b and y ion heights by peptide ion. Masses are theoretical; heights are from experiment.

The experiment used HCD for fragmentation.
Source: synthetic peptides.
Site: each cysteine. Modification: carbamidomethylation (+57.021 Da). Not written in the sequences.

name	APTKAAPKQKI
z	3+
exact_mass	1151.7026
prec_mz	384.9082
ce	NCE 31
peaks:
{132.102, 30} <y(1)>
{169.097, 16} <b(2)>
{260.197, 27} <y(2)>
{270.145, 51} <b(3)>
{307.205, 65} <y(5)^2>
{388.255, 19} <y(3)>
{398.240, 15} <b(4)>
{447.264, 12} <b(9)^2>
{469.277, 52} <b(5)>
{516.350, 24} <y(4)>
{540.314, 11} <b(6)>
{613.403, 100} <y(5)>
{684.440, 27} <y(6)>
{755.477, 49} <y(7)>

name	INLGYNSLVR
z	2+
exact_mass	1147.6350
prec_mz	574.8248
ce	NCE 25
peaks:
{175.119, 7} <y(1)>
{228.134, 93} <b(2)>
{274.187, 4} <y(2)>
{341.218, 15} <b(3)>
{376.208, 1} <y(6)^2>
{387.271, 3} <y(3)>
{398.240, 4} <b(4)>
{461.261, 13} <y(8)^2>
{474.303, 8} <y(4)>
{518.283, 8} <y(9)^2>
{561.303, 2} <b(5)>
{588.346, 30} <y(5)>
{675.346, 2} <b(6)>
{751.410, 30} <y(6)>
{808.431, 100} <y(7)>
{921.515, 80} <y(8)>
{1035.558, 19} <y(9)>

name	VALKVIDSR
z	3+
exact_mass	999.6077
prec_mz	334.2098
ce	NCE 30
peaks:
{171.113, 7} <b(2)>
{175.119, 7} <y(1)>
{262.151, 100} <y(2)>
{359.216, 20} <y(6)^2>
{377.178, 15} <y(3)>
{412.292, 11} <b(4)>
{415.758, 3} <y(7)^2>
{451.277, 4} <y(8)^2>
{490.262, 31} <y(4)>
{511.360, 1} <b(5)>
{589.330, 59} <y(5)>
{717.425, 20} <y(6)>

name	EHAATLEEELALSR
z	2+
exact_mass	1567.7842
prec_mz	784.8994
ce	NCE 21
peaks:
{175.119, 10} <y(1)>
{262.151, 10} <y(2)>
{267.109, 70} <b(2)>
{338.146, 40} <b(3)>
{375.235, 20} <y(3)>
{409.183, 20} <b(4)>
{446.272, 20} <y(4)>
{510.231, 20} <b(5)>
{623.315, 20} <b(6)>
{688.399, 10} <y(6)>
{720.378, 30} <y(13)^2>
{752.357, 10} <b(7)>
{817.441, 30} <y(7)>
{946.484, 40} <y(8)>
{1059.568, 30} <y(9)>
{1160.616, 60} <y(10)>
{1194.564, 20} <b(11)>
{1231.653, 50} <y(11)>
{1302.690, 100} <y(12)>
{1307.648, 10} <b(12)>

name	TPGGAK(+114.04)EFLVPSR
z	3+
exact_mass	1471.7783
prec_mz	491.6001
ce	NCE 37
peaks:
{175.119, 18} <y(1)>
{180.106, 8} <y(3)^2>
{199.108, 6} <b(2)>
{229.640, 2} <y(4)^2>
{256.129, 2} <b(3)>
{262.151, 7} <y(2)>
{313.151, 3} <b(4)>
{313.666, 1} <b(6)^2>
{359.204, 100} <y(3)>
{384.188, 5} <b(5)>
{458.272, 47} <y(4)>
{571.356, 31} <y(5)>
{580.825, 1} <y(9)^2>
{626.326, 3} <b(6)>
{718.425, 19} <y(6)>
{755.368, 6} <b(7)>
{847.467, 10} <y(7)>
{902.437, 3} <b(8)>
{1015.521, 2} <b(9)>

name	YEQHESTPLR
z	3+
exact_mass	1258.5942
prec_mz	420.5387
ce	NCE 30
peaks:
{175.119, 43} <y(1)>
{193.132, 21} <y(3)^2>
{243.655, 1} <y(4)^2>
{279.619, 3} <b(4)^2>
{288.203, 13} <y(2)>
{293.113, 13} <b(2)>
{344.140, 5} <b(5)^2>
{385.256, 100} <y(3)>
{387.656, 2} <b(6)^2>
{420.222, 93} <y(7)^2>
{484.251, 4} <y(8)^2>
{486.303, 22} <y(4)>
{548.773, 28} <y(9)^2>
{558.231, 6} <b(4)>
{573.336, 64} <y(5)>
{687.273, 4} <b(5)>
{702.378, 59} <y(6)>
{774.305, 4} <b(6)>
{839.437, 19} <y(7)>